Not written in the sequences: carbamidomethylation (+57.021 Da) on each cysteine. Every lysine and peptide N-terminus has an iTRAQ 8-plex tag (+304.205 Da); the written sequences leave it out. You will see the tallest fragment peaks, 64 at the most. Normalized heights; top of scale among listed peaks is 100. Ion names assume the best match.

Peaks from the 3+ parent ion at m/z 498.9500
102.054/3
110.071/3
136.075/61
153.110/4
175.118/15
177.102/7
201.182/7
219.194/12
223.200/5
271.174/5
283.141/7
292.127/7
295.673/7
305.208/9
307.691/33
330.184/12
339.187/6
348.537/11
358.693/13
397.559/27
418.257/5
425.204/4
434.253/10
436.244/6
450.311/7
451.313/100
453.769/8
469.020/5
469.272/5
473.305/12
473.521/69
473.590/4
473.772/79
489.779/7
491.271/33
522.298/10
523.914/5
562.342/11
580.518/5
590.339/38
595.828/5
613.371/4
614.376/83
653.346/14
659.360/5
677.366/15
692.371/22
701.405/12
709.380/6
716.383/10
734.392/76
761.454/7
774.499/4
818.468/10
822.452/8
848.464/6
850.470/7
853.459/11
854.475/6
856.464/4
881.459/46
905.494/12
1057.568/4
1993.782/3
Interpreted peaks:
102.05 → imm. E
136.08 → imm. Y
292.13 → SGF internal
305.21 → whole tag
307.69 → y2^2
434.25 → b1
451.31 → y1
491.27 → b2
562.34 → a3
590.34 → b3
614.38 → y2
659.36 → b4-H2O
677.37 → b4
716.38 → b5-H2O
734.39 → b5
818.47 → y4
853.46 → a6
881.46 → b6
905.49 → y5
First choice: EGVSGFYK (confidence 0.99)
Formula: C55[13C]14H107N15[15N]2O19
Monoisotopic mass: 1493.8340 Da
Share of listed intensity explained: 54%
Backbone bonds with an ion: 7 of 7
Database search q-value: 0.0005
Organism: Phaeodactylum tricornutum
Neutral mass: 1493.828 Da

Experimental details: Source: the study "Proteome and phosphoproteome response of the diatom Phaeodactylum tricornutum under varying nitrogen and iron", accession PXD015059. Origin (species): Phaeodactylum tricornutum. Sample details: material: cells. Peptides were generated by digestion with trypsin. The mass spectrometer was LTQ Orbitrap Velos.